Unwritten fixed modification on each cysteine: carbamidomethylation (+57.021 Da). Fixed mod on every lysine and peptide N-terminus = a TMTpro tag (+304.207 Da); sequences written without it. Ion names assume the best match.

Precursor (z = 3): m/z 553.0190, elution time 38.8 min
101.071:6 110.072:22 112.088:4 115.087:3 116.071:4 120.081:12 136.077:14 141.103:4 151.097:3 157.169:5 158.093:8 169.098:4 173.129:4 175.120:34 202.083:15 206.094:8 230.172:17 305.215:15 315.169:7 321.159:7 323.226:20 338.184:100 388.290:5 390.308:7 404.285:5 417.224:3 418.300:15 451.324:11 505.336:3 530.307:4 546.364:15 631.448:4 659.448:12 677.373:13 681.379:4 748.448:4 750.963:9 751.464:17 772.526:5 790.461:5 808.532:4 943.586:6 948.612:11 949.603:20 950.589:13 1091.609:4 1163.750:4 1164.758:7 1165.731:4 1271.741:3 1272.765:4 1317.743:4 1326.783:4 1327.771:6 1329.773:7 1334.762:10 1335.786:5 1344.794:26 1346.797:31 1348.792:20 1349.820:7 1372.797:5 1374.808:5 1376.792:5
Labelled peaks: 175.12 y1, 338.18 y2, 418.30 b1, 546.36 b2, 659.45 b3, 772.53 b4, 158.09 y1-NH3, 321.16 y2-NH3, 390.31 a1, 631.45 a3, 101.07 Imm-Q, 112.09 Imm-R-NH3, 136.08 Imm-Y, 305.22 tag ion
Putative peptide: LQLIKDYR
Certainty: firm, 99%
Theoretical neutral mass: 1656.0220 Da
Bond coverage: 6 of 7
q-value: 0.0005
Protein match: 14-3-3 protein theta (Ywhaq, P68254)
Order taken from the database: K5-D6

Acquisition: The sample was sourced from Mus musculus. Sample details: material: medial prefrontal cortex. Digestion enzyme: trypsin. These spectra were measured on Orbitrap Fusion Lumos.